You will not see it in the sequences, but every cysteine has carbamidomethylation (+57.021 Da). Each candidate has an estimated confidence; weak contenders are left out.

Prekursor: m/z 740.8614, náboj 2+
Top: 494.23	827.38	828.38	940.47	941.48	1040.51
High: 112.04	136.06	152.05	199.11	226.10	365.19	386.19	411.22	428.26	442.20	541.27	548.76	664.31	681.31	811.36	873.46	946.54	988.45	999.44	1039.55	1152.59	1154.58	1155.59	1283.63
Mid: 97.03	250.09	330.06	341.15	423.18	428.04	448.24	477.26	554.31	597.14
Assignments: 827.38 y6 | 494.23 y3 | 940.47 y7 | 1039.55 y8 | 541.27 b5 | 1154.58 y9 | 199.11 b2 | 442.20 b4
Best match: TPQDVIFADEW(kyn)R
Match confidence: medium
Neutral mass: 1479.708 Da

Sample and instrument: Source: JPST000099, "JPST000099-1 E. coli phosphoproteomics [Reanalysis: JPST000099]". Species of origin: Escherichia coli. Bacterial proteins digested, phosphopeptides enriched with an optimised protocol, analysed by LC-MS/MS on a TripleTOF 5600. Sample details: extract: phosphopeptide enrichment. Digest: trypsin. Spectra from TripleTOF 5600.